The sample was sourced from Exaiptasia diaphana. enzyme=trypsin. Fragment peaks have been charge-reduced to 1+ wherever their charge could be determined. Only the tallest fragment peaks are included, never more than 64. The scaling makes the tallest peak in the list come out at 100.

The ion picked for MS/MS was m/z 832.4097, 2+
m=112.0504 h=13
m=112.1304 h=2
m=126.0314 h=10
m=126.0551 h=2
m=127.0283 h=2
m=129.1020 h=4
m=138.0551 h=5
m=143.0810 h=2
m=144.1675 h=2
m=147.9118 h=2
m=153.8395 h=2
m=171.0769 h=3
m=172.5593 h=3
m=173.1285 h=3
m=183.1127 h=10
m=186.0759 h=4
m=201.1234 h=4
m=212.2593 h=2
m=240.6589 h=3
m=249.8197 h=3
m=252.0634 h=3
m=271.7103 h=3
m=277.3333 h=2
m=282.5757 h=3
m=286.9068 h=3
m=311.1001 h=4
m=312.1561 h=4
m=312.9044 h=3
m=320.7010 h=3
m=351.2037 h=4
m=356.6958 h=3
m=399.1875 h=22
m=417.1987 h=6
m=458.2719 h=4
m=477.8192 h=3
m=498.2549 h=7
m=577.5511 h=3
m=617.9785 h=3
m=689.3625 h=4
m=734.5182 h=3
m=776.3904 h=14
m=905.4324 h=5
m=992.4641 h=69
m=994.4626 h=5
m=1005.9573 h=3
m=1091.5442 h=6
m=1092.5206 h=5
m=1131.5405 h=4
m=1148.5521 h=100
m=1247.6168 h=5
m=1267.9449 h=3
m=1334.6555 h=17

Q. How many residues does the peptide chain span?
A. It contains 16 residues.

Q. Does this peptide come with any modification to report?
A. The answer is no.

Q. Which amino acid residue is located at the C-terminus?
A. Lysine, written K.

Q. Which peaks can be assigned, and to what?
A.
| m/z | ion |
|---|---|
| 689.3625 | y6 |
| 776.3904 | y7 +S |
| 905.4324 | y8 +E |
| 992.4641 | y9 +S |
| 1148.5521 | y11 +GV |
| 1247.6168 | y12 +V |
| 1334.6555 | y13 +S |
| 201.1234 | b2 +VT |
| 417.1987 | b4 +ES |
| 129.1020 | y1-H2O |
| 183.1127 | b2-H2O |
| 312.1561 | b3-H2O |
| 399.1875 | b4-H2O |
| 498.2549 | b5-H2O |
| 173.1285 | a2 |

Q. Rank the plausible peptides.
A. VTESVGVSESSNNNLK
Chance of being right: 99%

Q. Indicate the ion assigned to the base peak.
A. m/z 1148.5521 is labelled y11, which refers to the last 11 residues (GVSESSNNNLK), charge 1+.

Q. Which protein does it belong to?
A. Uncharacterized protein (A0A913XDP5), residues 1012 to 1027; number of other genes with the same peptide: 1.

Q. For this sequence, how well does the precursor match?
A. The error is -0.7 ppm, given a calculated m/z of 832.4103.

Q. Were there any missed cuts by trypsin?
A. None.